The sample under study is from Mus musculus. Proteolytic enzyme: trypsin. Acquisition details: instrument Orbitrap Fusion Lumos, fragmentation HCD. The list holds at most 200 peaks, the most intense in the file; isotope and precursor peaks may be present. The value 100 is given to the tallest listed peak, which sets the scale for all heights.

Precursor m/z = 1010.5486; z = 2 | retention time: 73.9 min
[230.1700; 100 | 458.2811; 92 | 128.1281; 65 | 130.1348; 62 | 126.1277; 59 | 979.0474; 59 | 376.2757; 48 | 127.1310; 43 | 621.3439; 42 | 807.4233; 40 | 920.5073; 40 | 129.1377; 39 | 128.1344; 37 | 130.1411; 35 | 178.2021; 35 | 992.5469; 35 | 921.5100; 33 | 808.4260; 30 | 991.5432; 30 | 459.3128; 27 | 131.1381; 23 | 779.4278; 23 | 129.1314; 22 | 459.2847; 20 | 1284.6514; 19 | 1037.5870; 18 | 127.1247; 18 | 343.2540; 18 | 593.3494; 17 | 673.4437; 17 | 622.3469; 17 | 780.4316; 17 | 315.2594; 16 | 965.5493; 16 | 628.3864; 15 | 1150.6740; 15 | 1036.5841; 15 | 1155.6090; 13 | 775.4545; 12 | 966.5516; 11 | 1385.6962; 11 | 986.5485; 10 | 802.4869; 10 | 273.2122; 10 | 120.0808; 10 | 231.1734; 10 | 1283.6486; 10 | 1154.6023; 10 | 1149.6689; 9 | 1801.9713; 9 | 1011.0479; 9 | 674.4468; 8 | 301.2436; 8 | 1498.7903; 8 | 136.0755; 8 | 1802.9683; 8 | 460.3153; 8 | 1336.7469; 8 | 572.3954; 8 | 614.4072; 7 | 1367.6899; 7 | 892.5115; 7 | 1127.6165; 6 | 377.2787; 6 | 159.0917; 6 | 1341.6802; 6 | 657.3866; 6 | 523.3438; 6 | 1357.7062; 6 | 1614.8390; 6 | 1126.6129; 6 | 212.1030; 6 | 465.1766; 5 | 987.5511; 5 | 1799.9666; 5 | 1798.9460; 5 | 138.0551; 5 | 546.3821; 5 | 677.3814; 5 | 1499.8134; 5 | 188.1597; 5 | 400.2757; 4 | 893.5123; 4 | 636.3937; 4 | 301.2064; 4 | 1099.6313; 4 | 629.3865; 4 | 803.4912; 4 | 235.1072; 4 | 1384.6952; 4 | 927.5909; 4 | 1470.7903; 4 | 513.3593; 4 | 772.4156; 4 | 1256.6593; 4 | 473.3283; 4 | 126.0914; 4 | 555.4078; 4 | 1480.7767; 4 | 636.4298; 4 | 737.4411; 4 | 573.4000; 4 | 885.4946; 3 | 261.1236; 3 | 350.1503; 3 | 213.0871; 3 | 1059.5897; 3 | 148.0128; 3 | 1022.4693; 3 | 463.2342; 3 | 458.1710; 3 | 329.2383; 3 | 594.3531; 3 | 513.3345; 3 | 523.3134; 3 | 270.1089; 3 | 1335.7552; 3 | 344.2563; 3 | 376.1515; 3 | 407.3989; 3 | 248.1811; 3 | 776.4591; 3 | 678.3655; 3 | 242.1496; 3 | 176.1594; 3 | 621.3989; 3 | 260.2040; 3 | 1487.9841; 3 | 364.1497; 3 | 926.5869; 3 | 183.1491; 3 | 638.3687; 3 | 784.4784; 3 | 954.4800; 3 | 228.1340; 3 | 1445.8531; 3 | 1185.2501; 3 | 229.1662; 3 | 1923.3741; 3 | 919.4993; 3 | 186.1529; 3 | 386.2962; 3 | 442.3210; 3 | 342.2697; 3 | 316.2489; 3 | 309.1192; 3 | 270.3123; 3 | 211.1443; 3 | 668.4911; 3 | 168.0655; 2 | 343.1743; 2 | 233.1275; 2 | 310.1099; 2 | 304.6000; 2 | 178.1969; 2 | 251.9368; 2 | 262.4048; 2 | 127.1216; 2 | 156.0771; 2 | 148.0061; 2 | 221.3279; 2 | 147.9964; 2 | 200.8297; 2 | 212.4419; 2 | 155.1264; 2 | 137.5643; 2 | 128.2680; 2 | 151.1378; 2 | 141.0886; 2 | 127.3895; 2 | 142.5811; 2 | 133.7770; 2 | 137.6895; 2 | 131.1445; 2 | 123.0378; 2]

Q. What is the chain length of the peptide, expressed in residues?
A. Its length is 12 residues.

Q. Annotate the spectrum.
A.
- 376.2757: y1
- 523.3134: y2
- 636.3937: y3
- 737.4411: y4
- 343.2540: b1
- 458.2811: b2
- 621.3439: b3
- 807.4233: b4
- 920.5073: b5
- 991.5432: b6
- 1154.6023: b7
- 1283.6486: b8
- 1384.6952: b9
- 459.3128: y2-CH4SO
- 572.3954: y3-CH4SO
- 673.4437: y4-CH4SO
- 802.4869: y5-CH4SO
- 965.5493: y6-CH4SO
- 1036.5841: y7-CH4SO
- 1149.6689: y8-CH4SO
- 1335.7552: y9-CH4SO
- 315.2594: a1
- 593.3494: a3
- 779.4278: a4
- 892.5115: a5
- 1126.6129: a7
- 364.1497: internal-AYE
- 463.2342: internal-YWL
- 465.1766: internal-DYW
- 136.0755: imm. Y
- 159.0917: imm. W
- 230.1700: whole tag
- 126.1277: reporter ion
- 127.1216: reporter ion
- 127.1247: reporter ion
- 127.1310: reporter ion
- 128.1281: reporter ion
- 128.1344: reporter ion
- 129.1314: reporter ion
- 129.1377: reporter ion
- 130.1348: reporter ion
- 130.1411: reporter ion
- 131.1381: reporter ion
- 131.1445: reporter ion
- 231.1734: whole tag isotope
- 344.2563: b1 isotope
- 377.2787: y1 isotope
- 459.2847: b2 isotope
- 460.3153: y2-CH4SO isotope
- 573.4000: y3-CH4SO isotope
- 594.3531: a3 isotope
- 622.3469: b3 isotope
- 674.4468: y4-CH4SO isotope
- 780.4316: a4 isotope
- 803.4912: y5-CH4SO isotope
- 808.4260: b4 isotope
- 893.5123: a5 isotope
- 921.5100: b5 isotope
- 966.5516: y6-CH4SO isotope
- 992.5469: b6 isotope
- 1037.5870: y7-CH4SO isotope
- 1127.6165: a7 isotope
- 1155.6090: b7 isotope

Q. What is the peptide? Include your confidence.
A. (tmt)-LDYWLAYETIM(ox)K(tmt)
Confidence in the match: 99%

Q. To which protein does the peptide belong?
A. L-gulonolactone oxidase (Gulo, P58710), residues 377 to 388.

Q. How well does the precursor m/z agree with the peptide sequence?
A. Taking 1010.5469 as the calculated m/z, the error equals +1.7 ppm.

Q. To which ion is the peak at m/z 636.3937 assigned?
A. m/z 636.3937, ion y3, the last 3 residues (IMK), charge 1+.